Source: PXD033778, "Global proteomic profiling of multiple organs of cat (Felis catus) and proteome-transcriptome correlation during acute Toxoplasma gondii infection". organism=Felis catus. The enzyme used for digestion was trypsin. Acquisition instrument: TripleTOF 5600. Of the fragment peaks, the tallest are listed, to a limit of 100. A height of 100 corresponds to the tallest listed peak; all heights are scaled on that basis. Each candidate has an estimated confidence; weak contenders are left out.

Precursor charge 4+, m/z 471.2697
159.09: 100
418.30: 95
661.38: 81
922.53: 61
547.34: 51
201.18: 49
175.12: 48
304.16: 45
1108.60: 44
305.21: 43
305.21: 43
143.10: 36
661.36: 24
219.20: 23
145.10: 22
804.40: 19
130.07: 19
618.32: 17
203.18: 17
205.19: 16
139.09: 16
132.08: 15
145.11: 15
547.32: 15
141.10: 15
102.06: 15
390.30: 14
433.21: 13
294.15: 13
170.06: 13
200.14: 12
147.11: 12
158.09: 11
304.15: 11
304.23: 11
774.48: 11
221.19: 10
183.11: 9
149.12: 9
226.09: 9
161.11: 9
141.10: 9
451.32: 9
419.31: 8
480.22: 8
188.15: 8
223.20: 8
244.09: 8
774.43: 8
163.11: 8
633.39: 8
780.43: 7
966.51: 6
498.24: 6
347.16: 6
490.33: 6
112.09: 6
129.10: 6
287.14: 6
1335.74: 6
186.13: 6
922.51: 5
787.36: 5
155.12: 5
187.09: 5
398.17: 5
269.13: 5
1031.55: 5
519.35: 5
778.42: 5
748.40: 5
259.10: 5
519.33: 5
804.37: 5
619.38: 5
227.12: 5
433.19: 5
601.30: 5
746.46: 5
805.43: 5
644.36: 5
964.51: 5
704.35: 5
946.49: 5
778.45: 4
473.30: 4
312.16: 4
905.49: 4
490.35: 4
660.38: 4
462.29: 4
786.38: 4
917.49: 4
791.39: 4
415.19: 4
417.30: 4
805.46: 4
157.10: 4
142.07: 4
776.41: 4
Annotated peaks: y1 175.12, y2 304.16, y5 922.53, y6 1108.60, y8 1335.74, b1 418.30, b2 547.34, b3 661.38, b4 774.48, y1-NH3 158.09, y2-NH3 287.14, y3-H2O 415.19, y5-NH3 905.49, b3-NH3 644.36, a1 390.30, a2 519.35, a3 633.39, int. EN 244.09, immonium R-NH3 112.09, immonium W 159.09, whole tag 305.21
Ranked matches:
  (+304.21)-LENLWGK(+304.21)EER	almost certain, 99%
Molecular formula: C70[13C]14H136N22[15N]2O24; Calculated mass: 1881.0570 Da; Precursor error: -3.9 ppm; Bonds covered: 7 of 9; From protein: Galectin (LGALS3, A0ABI7Z349); Position in protein: 217-226; Species: Felis catus; Measured neutral mass: 1881.050 Da